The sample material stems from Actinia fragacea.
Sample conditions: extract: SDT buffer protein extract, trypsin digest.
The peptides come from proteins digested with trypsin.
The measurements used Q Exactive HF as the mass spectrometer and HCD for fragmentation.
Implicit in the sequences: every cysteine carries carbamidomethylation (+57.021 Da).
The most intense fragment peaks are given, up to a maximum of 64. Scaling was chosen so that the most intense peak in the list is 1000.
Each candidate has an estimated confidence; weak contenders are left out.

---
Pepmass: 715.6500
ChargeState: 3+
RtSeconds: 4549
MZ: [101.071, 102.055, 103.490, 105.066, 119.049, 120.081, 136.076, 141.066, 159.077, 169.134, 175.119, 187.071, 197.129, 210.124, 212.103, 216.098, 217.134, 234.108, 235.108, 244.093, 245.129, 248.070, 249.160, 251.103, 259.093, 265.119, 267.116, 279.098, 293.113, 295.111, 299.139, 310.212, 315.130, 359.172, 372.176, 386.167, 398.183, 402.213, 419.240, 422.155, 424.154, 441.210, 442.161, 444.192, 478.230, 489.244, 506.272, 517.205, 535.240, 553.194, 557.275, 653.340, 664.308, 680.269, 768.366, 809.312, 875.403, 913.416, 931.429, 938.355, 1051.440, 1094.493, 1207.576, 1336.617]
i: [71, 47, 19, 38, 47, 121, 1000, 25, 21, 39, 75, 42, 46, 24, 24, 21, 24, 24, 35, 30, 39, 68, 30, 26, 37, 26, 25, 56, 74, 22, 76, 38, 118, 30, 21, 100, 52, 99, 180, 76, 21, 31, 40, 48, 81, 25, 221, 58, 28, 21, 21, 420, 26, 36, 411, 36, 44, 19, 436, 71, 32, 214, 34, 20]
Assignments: y1 +R 175.119; y3 +PF 419.240; y3^2+ 210.124; y4 +S 506.272; y5 +F 653.340; y6 +D 768.366; y7 +Y 931.429; y8 +Y 1094.493; y9 +L 1207.576; y10 +E 1336.617; b2 +AD 187.071; b3 +Q 315.130; b4 +A 386.167; b5 +M 517.205; b6 +Y 680.269; b7 +E 809.312; b8 +E 938.355; b9 +L 1051.440; y3-NH3 402.213; y4-NH3 489.244; y4-NH3^2+ 245.129; y7-H2O 913.416; a2 159.077; DQ-CO internal 216.098; FS internal 235.108; DQ internal 244.093; YD-CO internal 251.103; EE internal 259.093; YE-CO internal 265.119; MY-CO internal 267.116; YD internal 279.098; YE internal 293.113; MY internal 295.111; EEL internal 372.176; YEE internal 422.155; MYE internal 424.154; YYD internal 442.161; YEEL internal 535.240; MYEE internal 553.194; imm Q 101.071; imm E 102.055; imm F 120.081; imm Y 136.076
Best candidate: ADQAMYEELYYDFSPFR
ID confidence: very strong
Also possible: n/a
Calculated monoisotopic mass: 2143.9197 Da | Explained intensity: 84% | Cleavages seen: 14 of 16 | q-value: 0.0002 | Protein: DELTA-actitoxin-Afr1c (A0A515MEN7) | Position in protein: 128-144 | Precursor neutral mass: 2143.928 Da | Stretches of unproven order: A1-D2, P15-F16